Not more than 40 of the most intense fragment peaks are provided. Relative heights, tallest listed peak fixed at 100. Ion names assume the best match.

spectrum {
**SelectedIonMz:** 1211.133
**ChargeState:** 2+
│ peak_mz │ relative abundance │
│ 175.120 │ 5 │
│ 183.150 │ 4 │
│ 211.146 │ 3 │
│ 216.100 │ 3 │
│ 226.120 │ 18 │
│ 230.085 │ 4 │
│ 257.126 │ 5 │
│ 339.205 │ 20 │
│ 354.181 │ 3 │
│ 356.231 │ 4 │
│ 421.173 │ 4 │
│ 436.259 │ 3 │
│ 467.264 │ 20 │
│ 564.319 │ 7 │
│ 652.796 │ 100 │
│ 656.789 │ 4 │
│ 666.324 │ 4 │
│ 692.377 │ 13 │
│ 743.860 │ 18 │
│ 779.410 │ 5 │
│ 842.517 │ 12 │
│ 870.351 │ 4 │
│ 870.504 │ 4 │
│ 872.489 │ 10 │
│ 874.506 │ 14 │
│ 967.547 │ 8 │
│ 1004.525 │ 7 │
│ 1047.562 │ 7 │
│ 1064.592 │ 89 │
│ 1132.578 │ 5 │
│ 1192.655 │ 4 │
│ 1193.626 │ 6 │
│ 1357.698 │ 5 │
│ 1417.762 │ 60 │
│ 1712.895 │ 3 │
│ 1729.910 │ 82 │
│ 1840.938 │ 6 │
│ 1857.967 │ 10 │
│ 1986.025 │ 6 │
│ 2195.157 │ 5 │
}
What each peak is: y10 (1064.592) | y16 (1729.910) | y13 (1417.762) | int QPLQ (467.264) | int QPL (339.205) | b2 (226.120) | b6 (692.377) | y17 (1857.967) | y9 (967.547) | b5 (564.319) | b9 (1004.525) | y10-NH3 (1047.562) | y17-NH3 (1840.938) | y18 (1986.025) | int QQ (257.126) | y1 (175.120) | b12 (1357.698) | y11 (1192.655) | int PSQPQQ (666.324) | int PL-CO (183.150) | int QQP (354.181) | b4 (436.259) | int PL (211.146) | y16-NH3 (1712.895) | int SQ (216.100)
Assignment: PQPLQQPSQPQQPPPTQQAVAR
Probability: 90%
Close rivals: none
PTMs: none
Monoisotopic mass: 2420.2561 Da
Matched intensity: 67%
Bonds covered: 9 of 21
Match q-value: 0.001
Protein match: Ataxin-2-like protein (ATXN2L, Q8WWM7)
Taxon: Homo sapiens
Order not shown by the fragments: P1-Q2, P3-L4, P7-Q9, P10-Q11, P14-A21

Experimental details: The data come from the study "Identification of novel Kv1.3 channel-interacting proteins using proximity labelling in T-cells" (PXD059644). Organism(s): Homo sapiens. Conditions of this sample: strain: Jurkat clone E6-1; material: cells; medium: RPMI-1640 with 10% FBS. The peptides come from proteins digested with trypsin. Source instrument: Q Exactive. Processing: isotope clusters collapsed and converted to charge 1; other peaks left as measured.